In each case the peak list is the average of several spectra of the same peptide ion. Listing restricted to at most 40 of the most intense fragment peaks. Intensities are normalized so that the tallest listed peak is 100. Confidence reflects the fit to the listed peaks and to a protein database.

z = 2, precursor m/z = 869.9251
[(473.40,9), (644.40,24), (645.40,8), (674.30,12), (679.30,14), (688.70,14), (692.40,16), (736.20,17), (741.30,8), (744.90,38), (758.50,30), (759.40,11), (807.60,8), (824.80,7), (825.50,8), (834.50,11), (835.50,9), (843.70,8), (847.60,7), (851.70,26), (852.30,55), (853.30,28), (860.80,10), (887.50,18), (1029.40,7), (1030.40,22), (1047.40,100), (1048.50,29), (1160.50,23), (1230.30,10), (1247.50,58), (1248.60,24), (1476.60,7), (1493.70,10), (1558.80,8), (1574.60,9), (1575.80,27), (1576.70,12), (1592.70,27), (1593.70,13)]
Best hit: SYLQSLC[+57.0215]ENGNNLVK
P(correct): 99%
Chemical formula: C73H119N21O26S | Cleavages seen: 11 of 14
Fragment ions:
[(473.40,9) [y4], (644.40,24) [y6], (645.40,8) [y6 iso1], (674.30,12) [b6-H2O], (679.30,14) [y12-H2O++], (688.70,14) [y12++], (692.40,16) [b6], (736.20,17) [unknown], (741.30,8) [y7-NH3], (744.90,38) [y13++], (758.50,30) [y7], (759.40,11) [y7 iso1], (807.60,8) [unknown], (824.80,7) [unknown], (825.50,8) [unknown], (834.50,11) [unknown], (835.50,9) [unknown], (843.70,8) [unknown], (847.60,7) [unknown], (851.70,26) [unknown], (852.30,55) [b7], (853.30,28) [b7 iso1], (860.80,10) [prec-H2O++], (887.50,18) [y8], (1029.40,7) [y9-H2O], (1030.40,22) [y9-NH3], (1047.40,100) [y9], (1048.50,29) [y9 iso1], (1160.50,23) [y10], (1230.30,10) [unknown], (1247.50,58) [y11], (1248.60,24) [y11 iso1], (1476.60,7) [b13-NH3], (1493.70,10) [b13], (1558.80,8) [unknown], (1574.60,9) [b14-H2O], (1575.80,27) [b14-NH3], (1576.70,12) [b14-NH3 iso1], (1592.70,27) [b14], (1593.70,13) [b14 iso1]]

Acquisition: Sample organism: Schizosaccharomyces pombe. MS/MS fragmentation: CID. Fragment tolerance: 0.5 m/z.